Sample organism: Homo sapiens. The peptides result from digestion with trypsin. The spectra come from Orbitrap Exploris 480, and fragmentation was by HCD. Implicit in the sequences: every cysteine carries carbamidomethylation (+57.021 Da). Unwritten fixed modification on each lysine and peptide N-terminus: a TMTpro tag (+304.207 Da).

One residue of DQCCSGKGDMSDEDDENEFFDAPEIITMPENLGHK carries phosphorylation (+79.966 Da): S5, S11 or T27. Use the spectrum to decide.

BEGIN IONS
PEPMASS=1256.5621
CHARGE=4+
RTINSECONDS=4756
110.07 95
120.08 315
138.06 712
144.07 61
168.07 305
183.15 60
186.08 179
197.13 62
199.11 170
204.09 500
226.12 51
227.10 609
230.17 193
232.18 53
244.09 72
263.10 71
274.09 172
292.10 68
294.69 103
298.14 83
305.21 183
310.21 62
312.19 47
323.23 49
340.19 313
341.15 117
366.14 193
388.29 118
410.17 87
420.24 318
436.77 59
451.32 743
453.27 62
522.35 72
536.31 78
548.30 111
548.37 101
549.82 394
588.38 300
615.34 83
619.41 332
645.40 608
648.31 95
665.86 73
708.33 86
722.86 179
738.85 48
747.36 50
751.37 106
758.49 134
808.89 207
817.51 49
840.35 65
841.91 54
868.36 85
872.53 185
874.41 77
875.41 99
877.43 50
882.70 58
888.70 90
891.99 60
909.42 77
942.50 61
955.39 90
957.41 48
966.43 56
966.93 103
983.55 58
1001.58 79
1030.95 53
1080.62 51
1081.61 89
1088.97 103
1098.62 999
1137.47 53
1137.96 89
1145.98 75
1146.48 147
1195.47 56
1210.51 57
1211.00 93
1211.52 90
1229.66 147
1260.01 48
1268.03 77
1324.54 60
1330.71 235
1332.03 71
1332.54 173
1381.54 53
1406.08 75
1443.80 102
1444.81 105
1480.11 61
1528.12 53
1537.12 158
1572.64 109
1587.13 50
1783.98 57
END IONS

The fragment evidence, b7++ at 722.86, b8++ at 751.37 and b9++ at 808.89, agrees with S11 but not with S5. Ion evidence (y9++ at 665.86, y9 at 1330.71 and y10 at 1443.80) fits S11, not T27. The peptide is DQCCSGKGDMS[+79.9663]DEDDENEFFDAPEIITMPENLGHK, with the modification on S11.

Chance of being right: 99%
Marked peaks:
110.07 H immonium
120.08 F immonium
199.11 internal-PE-CO
227.10 internal-PE
244.09 internal-EN
263.10 internal-FD
294.69 y2++
298.14 internal-APE
305.21 whole tag
340.19 internal-PEI
341.15 internal-PEN
410.17 internal-FFD
420.24 b1
436.77 y5++
451.32 y1
453.27 internal-PEII
548.30 b2
549.82 y7++
588.38 y2
615.34 y8++
645.40 y3
648.31 internal-PENLGH
665.86 y9++
708.33 b3
722.86 b7++
751.37 b8++
758.49 y4
808.89 b9++
868.36 b4
872.53 y5
874.41 b10++
891.99 y13++
955.39 b5
966.43 b12-H3PO4++
966.93 b12-H3PO4++ iso1
983.55 y6-H2O
1001.58 y6
1030.95 b13-H3PO4++
1080.62 y7-H2O
1098.62 y7
1145.98 b15-H3PO4++
1146.48 b15-H3PO4++ iso1
1210.51 b16-H3PO4++
1211.00 b16-H3PO4++ iso1
1229.66 y8
1330.71 y9
1443.80 y10
1444.81 y10 iso1